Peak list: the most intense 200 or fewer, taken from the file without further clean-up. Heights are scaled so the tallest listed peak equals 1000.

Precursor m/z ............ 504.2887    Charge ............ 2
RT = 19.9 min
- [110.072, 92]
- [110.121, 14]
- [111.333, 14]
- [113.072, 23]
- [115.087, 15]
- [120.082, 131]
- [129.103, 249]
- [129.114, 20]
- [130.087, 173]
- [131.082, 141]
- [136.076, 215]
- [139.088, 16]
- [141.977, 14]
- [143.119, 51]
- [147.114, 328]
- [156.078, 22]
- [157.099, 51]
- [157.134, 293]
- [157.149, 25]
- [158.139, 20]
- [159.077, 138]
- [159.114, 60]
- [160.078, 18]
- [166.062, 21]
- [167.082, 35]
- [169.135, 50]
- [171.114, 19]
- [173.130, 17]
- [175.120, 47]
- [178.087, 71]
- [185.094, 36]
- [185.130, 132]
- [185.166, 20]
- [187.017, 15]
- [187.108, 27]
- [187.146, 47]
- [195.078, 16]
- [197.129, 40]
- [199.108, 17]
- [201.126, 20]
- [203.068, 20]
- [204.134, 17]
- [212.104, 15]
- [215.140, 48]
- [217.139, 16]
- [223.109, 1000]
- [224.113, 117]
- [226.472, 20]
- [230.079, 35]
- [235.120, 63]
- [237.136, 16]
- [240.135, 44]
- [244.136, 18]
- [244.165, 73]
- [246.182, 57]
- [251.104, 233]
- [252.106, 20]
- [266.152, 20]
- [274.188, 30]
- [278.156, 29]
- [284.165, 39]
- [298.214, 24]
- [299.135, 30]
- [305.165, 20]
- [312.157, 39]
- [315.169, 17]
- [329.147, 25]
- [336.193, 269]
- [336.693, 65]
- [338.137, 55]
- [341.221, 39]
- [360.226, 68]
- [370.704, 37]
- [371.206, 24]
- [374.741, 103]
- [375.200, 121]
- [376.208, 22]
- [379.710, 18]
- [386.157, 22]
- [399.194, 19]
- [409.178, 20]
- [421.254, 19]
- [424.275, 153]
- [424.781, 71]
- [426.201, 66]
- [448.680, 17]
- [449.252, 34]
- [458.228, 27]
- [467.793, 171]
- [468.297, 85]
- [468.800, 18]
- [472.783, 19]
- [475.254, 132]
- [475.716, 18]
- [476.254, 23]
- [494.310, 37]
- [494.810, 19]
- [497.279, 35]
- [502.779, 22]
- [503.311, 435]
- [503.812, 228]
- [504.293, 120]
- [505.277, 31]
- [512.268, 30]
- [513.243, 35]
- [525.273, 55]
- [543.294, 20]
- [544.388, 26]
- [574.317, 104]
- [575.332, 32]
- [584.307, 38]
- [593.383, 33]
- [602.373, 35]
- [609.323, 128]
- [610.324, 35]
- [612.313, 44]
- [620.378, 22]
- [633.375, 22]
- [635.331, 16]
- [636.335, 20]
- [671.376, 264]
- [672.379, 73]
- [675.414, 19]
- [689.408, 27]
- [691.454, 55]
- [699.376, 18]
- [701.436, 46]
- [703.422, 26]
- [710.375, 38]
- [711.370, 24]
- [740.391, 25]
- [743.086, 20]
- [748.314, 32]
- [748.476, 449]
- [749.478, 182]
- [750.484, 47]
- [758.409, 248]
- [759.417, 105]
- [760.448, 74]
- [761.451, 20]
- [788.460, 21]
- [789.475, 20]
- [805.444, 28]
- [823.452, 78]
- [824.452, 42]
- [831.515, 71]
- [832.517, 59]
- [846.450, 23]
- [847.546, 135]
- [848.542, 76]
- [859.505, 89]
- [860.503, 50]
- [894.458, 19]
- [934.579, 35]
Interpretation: ALLTPHPMK
Match probability: 0.99
Modifications: none
Formula: C46H78N12O11S
Calculated mass: 1006.5634 Da
Error: -0.5 ppm
Share of listed intensity explained: 18%
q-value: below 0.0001
Observed mass: 1006.563 Da
Residues whose order the peaks leave open: A1-L2
Assignments: 110.072: Imm-H, 129.103: y_1-H2O, 130.087: y_1-NH3, 147.114: y_1, 157.134: a_2, 158.139: a_2 iso1, 185.130: b_2, 278.156: y_2, 298.214: b_3, 305.165: y_5²⁺, 504.293: precursor²⁺, 512.268: y_4, 609.323: y_5, 610.324: y_5 iso1, 633.375: b_6, 710.375: y_6, 805.444: y_7-H2O, 823.452: y_7, 824.452: y_7 iso1

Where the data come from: Protease for the digest: trypsin. Spectra were acquired by HCD fragmentation.